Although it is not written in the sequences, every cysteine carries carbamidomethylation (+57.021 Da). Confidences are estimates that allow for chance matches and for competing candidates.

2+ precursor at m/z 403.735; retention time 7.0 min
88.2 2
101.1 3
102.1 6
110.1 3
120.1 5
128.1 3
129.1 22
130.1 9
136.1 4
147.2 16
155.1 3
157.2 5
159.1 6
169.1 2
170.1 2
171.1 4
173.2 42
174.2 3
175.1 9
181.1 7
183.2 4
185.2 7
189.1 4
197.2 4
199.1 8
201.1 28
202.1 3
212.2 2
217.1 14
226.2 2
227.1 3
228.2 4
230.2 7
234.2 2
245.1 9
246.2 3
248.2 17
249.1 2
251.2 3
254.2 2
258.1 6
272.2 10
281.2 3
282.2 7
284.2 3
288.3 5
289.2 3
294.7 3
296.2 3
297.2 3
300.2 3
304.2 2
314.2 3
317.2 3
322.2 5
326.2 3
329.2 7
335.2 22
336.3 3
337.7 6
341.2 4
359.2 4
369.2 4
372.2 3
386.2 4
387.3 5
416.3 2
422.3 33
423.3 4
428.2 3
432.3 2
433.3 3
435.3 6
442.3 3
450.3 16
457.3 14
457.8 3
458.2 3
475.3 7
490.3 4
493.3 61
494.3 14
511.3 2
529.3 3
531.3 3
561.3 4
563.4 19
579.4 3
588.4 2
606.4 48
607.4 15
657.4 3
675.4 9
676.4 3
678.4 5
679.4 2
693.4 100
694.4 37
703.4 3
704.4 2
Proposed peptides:
1. ISIASSTK (confidence 0.99)
Modifications: none; Matched intensity: 58%; Cleavages seen: 7 of 7; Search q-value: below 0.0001; Protein's organism: Nitrosopumilus maritimus; Measured neutral mass: 805.455 Da
Identified fragments: 147.2: y1 +K, 248.2: y2 +T, 335.2: y3 +S, 422.3: y4 +S, 493.3: y5 +A, 606.4: y6 +I, 693.4: y7 +S, 201.1: b2 +IS, 314.2: b3 +I, 129.1: y1-H2O, 230.2: y2-H2O, 317.2: y3-H2O, 475.3: y5-H2O, 588.4: y6-H2O, 675.4: y7-H2O, 183.2: b2-H2O, 173.2: a2, 423.3: y4 M+1, 494.3: y5 M+1, 607.4: y6 M+1, 694.4: y7 M+1

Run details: Sample species: Nitrosopumilus maritimus SCM1. Cleavage enzyme: trypsin. MS/MS acquired on Orbitrap Fusion. Fragment tolerance: 0.5 m/z.